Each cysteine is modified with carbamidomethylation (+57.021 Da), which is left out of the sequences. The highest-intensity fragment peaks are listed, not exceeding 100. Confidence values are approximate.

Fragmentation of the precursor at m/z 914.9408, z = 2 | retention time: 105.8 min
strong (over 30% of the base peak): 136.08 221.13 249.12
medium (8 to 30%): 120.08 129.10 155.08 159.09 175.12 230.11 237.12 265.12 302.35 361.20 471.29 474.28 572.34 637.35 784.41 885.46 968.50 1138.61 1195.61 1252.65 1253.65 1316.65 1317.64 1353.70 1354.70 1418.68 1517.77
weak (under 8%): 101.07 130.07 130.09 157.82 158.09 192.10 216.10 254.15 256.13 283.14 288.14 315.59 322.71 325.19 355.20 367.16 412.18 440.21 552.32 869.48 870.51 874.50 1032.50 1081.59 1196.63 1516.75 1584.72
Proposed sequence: TFYTGGGLM[Oxidation]TFYLWR (0.99)
Mods: oxidation on M9
Chemical formula: C88H121N19O22S
Mass error: +0.9 ppm
From protein: Rotenone-insensitive NADH-ubiquinone oxidoreductase, mitochondrial (NDI1, P32340)
Location: 465-479
Protein's organism: Saccharomyces cerevisiae
Precursor neutral mass: 1827.867 Da
Stretches of unproven order: T1-F2, G5-L8
Peak labels: {"a2": 221.13, "b2": 249.12, "imm(Y)": 136.08, "y11-CH4SO isotope": 1253.65, "y11-CH4SO": 1252.65, "y4": 637.35, "y12-CH4SO isotope": 1354.70, "y1": 175.12, "y3": 474.28, "imm(F)": 120.08, "y12-CH4SO": 1353.70, "y2": 361.20, "imm(W)": 159.09, "y7-CH4SO": 968.50, "y6": 885.46, "y5": 784.41, "int. YT": 265.12, "y9-CH4SO": 1138.61, "int. YT-CO": 237.12, "y11": 1316.65, "y13-CH4SO isotope": 1517.77, "y8-CH4SO": 1081.59, "y7": 1032.50, "b3": 412.18, "y13-CH4SO": 1516.75, "int. TGG": 216.10, "y1-NH3": 158.09}

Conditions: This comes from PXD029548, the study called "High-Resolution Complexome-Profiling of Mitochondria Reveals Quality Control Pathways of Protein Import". Derived from Saccharomyces cerevisiae. The sample: material: isolated mitochondria; extract: digitonin-solubilised protein complexes, blue native gel slice; fraction: gel slice 113. The proteins had been digested by trypsin. Instrument = Orbitrap Exploris 480.